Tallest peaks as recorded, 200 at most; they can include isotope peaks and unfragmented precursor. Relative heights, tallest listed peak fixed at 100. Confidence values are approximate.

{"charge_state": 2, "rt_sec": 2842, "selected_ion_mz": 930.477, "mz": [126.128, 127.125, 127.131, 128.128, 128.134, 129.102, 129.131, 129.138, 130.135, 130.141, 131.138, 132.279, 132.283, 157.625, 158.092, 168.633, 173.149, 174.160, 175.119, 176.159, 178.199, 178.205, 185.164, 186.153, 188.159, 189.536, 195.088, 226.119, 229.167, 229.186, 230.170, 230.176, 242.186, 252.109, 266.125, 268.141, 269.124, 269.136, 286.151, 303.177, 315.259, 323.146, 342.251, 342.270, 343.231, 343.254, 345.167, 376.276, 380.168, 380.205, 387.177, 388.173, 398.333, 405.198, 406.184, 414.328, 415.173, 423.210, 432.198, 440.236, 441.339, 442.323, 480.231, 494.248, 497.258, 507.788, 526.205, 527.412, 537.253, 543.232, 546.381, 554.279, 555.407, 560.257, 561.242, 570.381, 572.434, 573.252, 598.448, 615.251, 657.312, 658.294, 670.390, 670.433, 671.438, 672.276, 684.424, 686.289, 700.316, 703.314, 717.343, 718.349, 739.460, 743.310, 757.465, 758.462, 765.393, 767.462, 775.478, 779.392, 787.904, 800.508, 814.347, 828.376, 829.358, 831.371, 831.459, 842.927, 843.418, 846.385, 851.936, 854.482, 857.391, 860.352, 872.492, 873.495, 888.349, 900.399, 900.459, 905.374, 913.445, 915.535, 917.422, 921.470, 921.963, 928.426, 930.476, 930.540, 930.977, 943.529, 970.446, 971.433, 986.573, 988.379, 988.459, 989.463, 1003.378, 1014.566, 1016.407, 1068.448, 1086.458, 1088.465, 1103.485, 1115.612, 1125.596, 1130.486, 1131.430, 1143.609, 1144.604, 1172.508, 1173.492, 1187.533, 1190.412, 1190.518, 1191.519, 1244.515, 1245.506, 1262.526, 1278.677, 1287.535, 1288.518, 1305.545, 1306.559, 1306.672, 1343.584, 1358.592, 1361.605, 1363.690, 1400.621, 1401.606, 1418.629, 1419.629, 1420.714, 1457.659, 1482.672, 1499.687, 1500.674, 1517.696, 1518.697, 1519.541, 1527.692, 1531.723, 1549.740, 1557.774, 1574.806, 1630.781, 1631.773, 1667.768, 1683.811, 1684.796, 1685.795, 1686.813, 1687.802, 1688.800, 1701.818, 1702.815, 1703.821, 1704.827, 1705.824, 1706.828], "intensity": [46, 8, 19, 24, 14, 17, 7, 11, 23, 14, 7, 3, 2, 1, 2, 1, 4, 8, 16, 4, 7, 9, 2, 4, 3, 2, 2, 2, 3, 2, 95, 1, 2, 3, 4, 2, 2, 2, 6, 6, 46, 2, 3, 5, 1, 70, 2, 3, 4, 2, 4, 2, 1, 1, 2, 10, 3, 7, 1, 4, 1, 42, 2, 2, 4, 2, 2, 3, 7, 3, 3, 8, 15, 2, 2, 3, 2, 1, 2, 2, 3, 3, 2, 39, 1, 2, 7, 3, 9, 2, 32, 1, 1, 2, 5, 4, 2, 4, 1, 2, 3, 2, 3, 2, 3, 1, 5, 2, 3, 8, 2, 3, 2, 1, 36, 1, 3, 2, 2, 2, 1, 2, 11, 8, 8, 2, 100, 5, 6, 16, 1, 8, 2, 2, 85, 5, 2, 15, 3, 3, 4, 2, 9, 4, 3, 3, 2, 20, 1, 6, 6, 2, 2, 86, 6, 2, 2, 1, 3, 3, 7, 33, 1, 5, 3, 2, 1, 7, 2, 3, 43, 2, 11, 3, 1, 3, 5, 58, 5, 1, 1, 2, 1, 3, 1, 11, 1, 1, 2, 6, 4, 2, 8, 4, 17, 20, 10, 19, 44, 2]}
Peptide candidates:
1. (tmt)-IVLDSDAAEYGGHQR: 99%
Modifications: a TMT 6/10/11-plex tag on the N-terminus
Cleavages seen: 14 of 14
Precursor neutral mass: 1858.939 Da
Stretches of unproven order: none
What each peak is: reporter ion 126.128 | reporter ion 127.125 | reporter ion 127.131 | reporter ion 128.128 | reporter ion 128.134 | reporter ion 129.131 | reporter ion 129.138 | reporter ion 130.135 | reporter ion 130.141 | reporter ion 131.138 | y1-17 158.092 | y1 175.119 | int GH 195.088 | cleaved tag 230.170 | int GGH 252.109 | int HQ 266.125 | y2-17 286.151 | y2 303.177 | a1 315.259 | int GHQ 323.146 | b1 343.254 | int GGHQ 380.168 | a2 414.328 | int YGGH 415.173 | y3-17 423.210 | y3 440.236 | b2 442.323 | y4-17 480.231 | y4 497.258 | a3 527.412 | y5-17 537.253 | y5 554.279 | b3 555.407 | b4 670.433 | b4 13C 671.438 | y6-17 700.316 | y6 717.343 | y6 13C 718.349 | b5-18 739.460 | b5 757.465 | b5 13C 758.462 | b13^2 779.392 | y7-18 828.376 | y7-17 829.358 | b14^2 843.418 | y7 846.385 | b6-18 854.482 | b6 872.492 | b6 13C 873.495 | y8-17 900.399 | a7 915.535 | y8 917.422 | p-18^2 921.470 | p^2 930.476 | p^2 13C 930.977 | b7 943.529 | y9-18 970.446 | y9-17 971.433 | a8 986.573 | y9 988.459 | y9 13C 989.463 | b8 1014.566 | y10-17 1086.458 | y10 1103.485 | a9 1115.612 | b9-18 1125.596 | b9 1143.609 | b9 13C 1144.604 | y11-18 1172.508 | y11-17 1173.492 | y11 1190.518 | y11 13C 1191.519 | a10 1278.677 | y12-18 1287.535 | y12-17 1288.518 | y12 1305.545 | y12 13C 1306.559 | b10 1306.672 | b11 1363.690 | y13-18 1400.621 | y13-17 1401.606 | y13 1418.629 | y13 13C 1419.629 | b12 1420.714 | y14-18 1499.687 | y14-17 1500.674 | y14 1517.696 | y14 13C 1518.697 | b13 1557.774

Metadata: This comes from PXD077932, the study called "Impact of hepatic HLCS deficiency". Sample organism: Mus musculus. Sample conditions: run type: fraction series; material: liver; genotype: Hlcs floxed; time: 24 h fasted; tmt mix: eGFP-injected control and iCre-injected Hlcs liver knockout; fraction: 16. Peptides were generated by digestion with trypsin. Mass spectrometer Orbitrap Fusion Lumos, fragmentation HCD.